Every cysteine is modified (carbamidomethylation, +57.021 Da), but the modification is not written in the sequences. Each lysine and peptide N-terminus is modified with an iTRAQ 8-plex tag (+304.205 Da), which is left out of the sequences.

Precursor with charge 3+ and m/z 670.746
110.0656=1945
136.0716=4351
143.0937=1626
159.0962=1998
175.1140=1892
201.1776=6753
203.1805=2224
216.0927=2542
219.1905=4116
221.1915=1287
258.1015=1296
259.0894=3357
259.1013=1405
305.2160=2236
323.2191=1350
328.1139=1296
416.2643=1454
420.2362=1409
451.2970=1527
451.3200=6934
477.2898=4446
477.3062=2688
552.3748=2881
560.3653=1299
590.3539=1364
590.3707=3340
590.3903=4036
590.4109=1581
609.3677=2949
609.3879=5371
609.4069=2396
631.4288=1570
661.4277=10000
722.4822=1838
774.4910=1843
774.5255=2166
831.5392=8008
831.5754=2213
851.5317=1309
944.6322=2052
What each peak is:
ion	m/z
y1+	451.32
y2+	552.37
y3+	609.39
y4+	722.48
y5+	851.53
y8++	590.35
b2+	477.29
b3+	590.39
b4+	661.43
b5+	774.49
b6+	831.54
b7+	944.63
whole tag	305.22
Putative peptide: TALALGISQELGTK [99%]
Calculated mass: 2009.1982 Da
Matched intensity: 46%
Bonds covered: 11 of 13
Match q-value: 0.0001
Neutral mass: 2009.216 Da
Order not fixed by the main ion series: T1-A2, S8-Q9

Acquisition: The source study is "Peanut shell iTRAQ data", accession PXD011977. The sample derives from Arachis hypogaea. The sample: run type: fraction series; material: shell; extract: high-pH reversed-phase peptide fraction; itraq channels: mixed treatment conditions. Peptides were produced with trypsin as the protease. The instrument used was TripleTOF 5600.